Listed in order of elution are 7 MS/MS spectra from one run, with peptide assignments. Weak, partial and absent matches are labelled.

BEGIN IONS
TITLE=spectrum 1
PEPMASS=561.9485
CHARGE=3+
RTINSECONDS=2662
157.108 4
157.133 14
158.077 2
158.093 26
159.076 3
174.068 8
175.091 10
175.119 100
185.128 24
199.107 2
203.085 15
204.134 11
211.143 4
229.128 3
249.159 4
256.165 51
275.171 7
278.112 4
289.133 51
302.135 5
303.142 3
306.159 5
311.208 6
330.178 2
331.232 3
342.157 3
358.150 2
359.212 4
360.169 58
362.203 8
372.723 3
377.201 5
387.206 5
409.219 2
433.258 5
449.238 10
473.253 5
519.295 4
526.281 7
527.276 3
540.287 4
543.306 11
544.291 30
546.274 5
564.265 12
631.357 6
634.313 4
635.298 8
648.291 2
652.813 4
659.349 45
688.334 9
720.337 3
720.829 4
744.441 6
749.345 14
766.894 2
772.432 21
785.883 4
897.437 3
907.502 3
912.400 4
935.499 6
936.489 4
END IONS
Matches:
* IYRPEIYNAN[Deamidated]SSAGK | confident
Calculated monoisotopic mass: 1682.8264 Da
Precursor mass error: -1.6 ppm
Explained intensity: 27%
Protein match: DUF1852 domain-containing protein (Rmet_5074, Q1LD41)
Order taken from the database: Y2-R3, P4-E5, G14-K15
Interpreted peaks: [(659.349, "b5"), (772.432, "b6"), (749.345, "y8"), (564.265, "y6"), (204.134, "y2"), (449.238, "y5"), (688.334, "internal PEIYNA"), (635.298, "y7"), (362.203, "y4"), (275.171, "y3"), (631.357, "a5"), (935.499, "b7"), (744.441, "a6"), (433.258, "b3"), (249.159, "a2"), (912.400, "y9"), (785.883, "y14(2+)"), (652.813, "b11-18(2+)"), (907.502, "a7"), (330.178, "b5(2+)")]

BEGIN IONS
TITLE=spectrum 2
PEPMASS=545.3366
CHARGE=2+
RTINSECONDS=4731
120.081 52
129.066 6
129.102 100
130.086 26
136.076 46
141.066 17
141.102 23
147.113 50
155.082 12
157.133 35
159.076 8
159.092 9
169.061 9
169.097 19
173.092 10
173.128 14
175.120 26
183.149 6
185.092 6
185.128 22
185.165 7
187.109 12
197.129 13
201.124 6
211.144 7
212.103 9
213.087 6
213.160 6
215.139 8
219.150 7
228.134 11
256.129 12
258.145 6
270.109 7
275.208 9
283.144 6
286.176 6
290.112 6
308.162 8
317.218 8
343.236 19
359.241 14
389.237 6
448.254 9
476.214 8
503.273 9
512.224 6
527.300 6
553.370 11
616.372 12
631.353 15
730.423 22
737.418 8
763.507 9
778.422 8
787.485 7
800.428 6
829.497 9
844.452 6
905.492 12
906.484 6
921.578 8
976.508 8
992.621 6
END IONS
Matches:
* PASAPLPLPVK | confident
Calculated monoisotopic mass: 1088.6594 Da
Precursor mass error: -0.7 ppm
Explained intensity: 33%
Protein match: Amino-acid acetyltransferase (argAB, Q1LLM7)
Order taken from the database: P5-L6, P7-L8, P9-V10
Interpreted peaks: [(129.102, "y1-18"), (147.113, "y1"), (130.086, "y1-17"), (141.102, "a2"), (169.097, "b2"), (343.236, "y3"), (256.129, "b3"), (228.134, "a3"), (553.370, "y5"), (763.507, "y7"), (921.578, "y9"), (992.621, "y10")]

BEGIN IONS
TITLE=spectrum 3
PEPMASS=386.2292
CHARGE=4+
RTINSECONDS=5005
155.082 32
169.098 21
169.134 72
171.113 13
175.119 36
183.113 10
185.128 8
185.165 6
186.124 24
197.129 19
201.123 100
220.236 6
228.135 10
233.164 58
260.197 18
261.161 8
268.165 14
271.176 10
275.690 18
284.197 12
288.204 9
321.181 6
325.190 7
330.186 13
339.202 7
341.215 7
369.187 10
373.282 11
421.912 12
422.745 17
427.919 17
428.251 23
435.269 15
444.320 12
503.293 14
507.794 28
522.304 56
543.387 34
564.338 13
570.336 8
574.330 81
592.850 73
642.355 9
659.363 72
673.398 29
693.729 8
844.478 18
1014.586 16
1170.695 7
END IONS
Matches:
* IFPGLGLK[Carbamidomethyl]HSFIR | probable
Calculated monoisotopic mass: 1540.8878 Da
Precursor mass error: -0.1 ppm
Explained intensity: 50%
Protein match: Beta-lactamase (ampC, Q1LMH1)
Order taken from the database: I1-F2, G6-L7
Interpreted peaks: [(592.850, "y10(2+)"), (659.363, "y5"), (233.164, "a2"), (522.304, "y4"), (175.119, "y1"), (155.082, "internal PG"), (507.794, "y8(2+)"), (428.251, "y11(3+) M+1"), (844.478, "y6"), (427.919, "y11(3+)"), (422.745, "y6(2+)"), (1014.586, "y8"), (435.269, "y3"), (268.165, "internal PGL"), (330.186, "y5(2+)"), (171.113, "internal GL"), (564.338, "y9(2+)"), (284.197, "internal LGL"), (271.176, "y2-17"), (228.135, "internal GLG"), (288.204, "y2"), (261.161, "b2"), (321.181, "y5-18(2+)")]

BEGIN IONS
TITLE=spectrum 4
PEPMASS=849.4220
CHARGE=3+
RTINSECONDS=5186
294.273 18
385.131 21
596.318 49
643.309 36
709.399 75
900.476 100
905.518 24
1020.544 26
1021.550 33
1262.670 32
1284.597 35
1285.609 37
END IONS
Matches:
* [Carbamidomethyl]-GIRPDIPVDQNPDGDPDDALITR | unlikely
Interpreted peaks: [(900.476, "y8"), (709.399, "b6"), (596.318, "b5"), (1285.609, "y12 M+1"), (1284.597, "y12"), (1021.550, "b9 M+1"), (1020.544, "b9"), (905.518, "b8")]

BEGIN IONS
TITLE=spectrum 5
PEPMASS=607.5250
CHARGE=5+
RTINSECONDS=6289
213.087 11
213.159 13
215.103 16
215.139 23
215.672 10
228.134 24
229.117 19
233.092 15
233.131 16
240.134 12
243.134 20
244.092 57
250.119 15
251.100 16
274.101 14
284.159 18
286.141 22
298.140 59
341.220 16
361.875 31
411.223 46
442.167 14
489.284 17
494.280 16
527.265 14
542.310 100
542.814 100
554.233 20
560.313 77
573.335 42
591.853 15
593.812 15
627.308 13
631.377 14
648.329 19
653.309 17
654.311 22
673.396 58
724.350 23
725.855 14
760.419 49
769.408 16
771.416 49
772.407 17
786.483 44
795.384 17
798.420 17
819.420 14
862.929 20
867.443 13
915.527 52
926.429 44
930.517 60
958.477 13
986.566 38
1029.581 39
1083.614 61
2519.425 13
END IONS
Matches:
* DVAMHVAAMKPVSLSADQVPAELIAK[Carbamidomethyl]ER | likely
Interpreted peaks: [(542.814, "y9(2+) M+1"), (542.310, "y9(2+)"), (560.313, "y4"), (1083.614, "y9"), (298.140, "internal PAE"), (673.396, "y5"), (244.092, "internal DQ"), (915.527, "y7"), (411.223, "internal PAEL"), (786.483, "y6"), (926.429, "b9"), (986.566, "y8"), (361.875, "y9(3+)"), (228.134, "internal QV"), (215.139, "internal EL-28"), (724.350, "b7"), (286.141, "b3"), (554.233, "b5"), (243.134, "internal EL"), (284.159, "internal PVS"), (653.309, "b6"), (795.384, "b8"), (489.284, "y3"), (215.103, "b2"), (769.408, "b15(2+)"), (591.853, "y10(2+)")]

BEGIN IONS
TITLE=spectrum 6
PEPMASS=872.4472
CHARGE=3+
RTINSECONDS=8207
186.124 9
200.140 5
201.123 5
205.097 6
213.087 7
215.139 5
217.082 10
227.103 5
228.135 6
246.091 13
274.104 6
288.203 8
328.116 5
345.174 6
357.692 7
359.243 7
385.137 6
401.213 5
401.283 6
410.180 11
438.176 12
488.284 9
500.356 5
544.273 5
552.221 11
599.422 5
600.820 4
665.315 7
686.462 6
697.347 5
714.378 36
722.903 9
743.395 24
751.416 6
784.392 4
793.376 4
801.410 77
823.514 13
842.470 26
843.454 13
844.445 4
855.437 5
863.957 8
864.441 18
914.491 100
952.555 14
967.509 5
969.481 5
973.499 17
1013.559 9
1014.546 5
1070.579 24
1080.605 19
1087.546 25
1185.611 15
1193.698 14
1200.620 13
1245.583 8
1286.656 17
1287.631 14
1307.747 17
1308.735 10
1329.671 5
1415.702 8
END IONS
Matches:
* TDLDK[Carbamidomethyl]LVMNIETDGVISPEEAIR | likely
Interpreted peaks: [(914.491, "y8"), (801.410, "y7"), (714.378, "y6"), (842.470, "b7"), (1087.546, "b9"), (1070.579, "y10"), (743.395, "b6"), (1286.656, "y12"), (973.499, "b8"), (1185.611, "y11"), (246.091, "internal MN"), (1200.620, "b10"), (217.082, "b2"), (488.284, "y4"), (1013.559, "y9"), (1415.702, "y13"), (288.203, "y2"), (359.243, "y3"), (357.692, "y6(2+)"), (228.135, "internal NI"), (274.104, "internal TDG"), (227.103, "internal PE"), (401.213, "y7(2+)"), (200.140, "internal NI-28"), (1329.671, "b11"), (544.273, "b9(2+)"), (201.123, "internal IS"), (697.347, "y6-17"), (784.392, "y7-17"), (793.376, "b14-17(2+)"), (600.820, "b10(2+)")]

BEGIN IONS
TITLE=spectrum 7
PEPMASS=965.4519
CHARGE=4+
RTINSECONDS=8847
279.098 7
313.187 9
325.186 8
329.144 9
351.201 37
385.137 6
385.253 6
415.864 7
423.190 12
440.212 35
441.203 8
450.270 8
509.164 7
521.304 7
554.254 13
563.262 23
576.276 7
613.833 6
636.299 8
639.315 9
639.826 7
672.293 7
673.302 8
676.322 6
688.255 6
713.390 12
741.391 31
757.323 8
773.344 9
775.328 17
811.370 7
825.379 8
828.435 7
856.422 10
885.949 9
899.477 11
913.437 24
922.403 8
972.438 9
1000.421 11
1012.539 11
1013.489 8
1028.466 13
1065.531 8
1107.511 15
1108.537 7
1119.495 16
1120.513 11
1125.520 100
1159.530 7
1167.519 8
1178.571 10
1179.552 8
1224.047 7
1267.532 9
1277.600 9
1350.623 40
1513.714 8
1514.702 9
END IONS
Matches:
* TSNPNSATAQFFVNVVDNPNLDYPQPDGN[Deamidated]GYAVFGK | probable
Calculated monoisotopic mass: 3857.7809 Da
Precursor mass error: -0.6 ppm
Explained intensity: 58%
Protein match: Peptidyl-prolyl cis-trans isomerase (ppiA, Q1LPF7)
Order taken from the database: T1-A7, A9-Q10, F12-Y23, P24-Q25, G30-Y31, F34-K36
Interpreted peaks: [(1125.520, "y11"), (1350.623, "y13"), (351.201, "y3"), (440.212, "internal PNLD"), (741.391, "y7"), (913.437, "y9"), (563.262, "y11(2+)"), (1119.495, "b11"), (1107.511, "y11-18"), (554.254, "y11-18(2+)"), (1028.466, "y10"), (856.422, "y8"), (773.344, "b8"), (313.187, "internal VNV"), (972.438, "b10"), (329.144, "internal VDN"), (450.270, "y4"), (325.186, "internal PNL"), (672.293, "b7"), (279.098, "internal DY"), (521.304, "y5"), (385.137, "internal PDGN[Deamidated]")]

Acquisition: Material from Cupriavidus metallidurans CH34 was analysed. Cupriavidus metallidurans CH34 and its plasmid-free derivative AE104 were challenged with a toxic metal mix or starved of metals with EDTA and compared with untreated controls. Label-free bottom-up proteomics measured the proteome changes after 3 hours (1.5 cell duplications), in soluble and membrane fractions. Sample details: medium: Tris-buffered mineral salt medium with sodium gluconate. enzyme=trypsin. Acquired on Orbitrap Exploris 480 with HCD.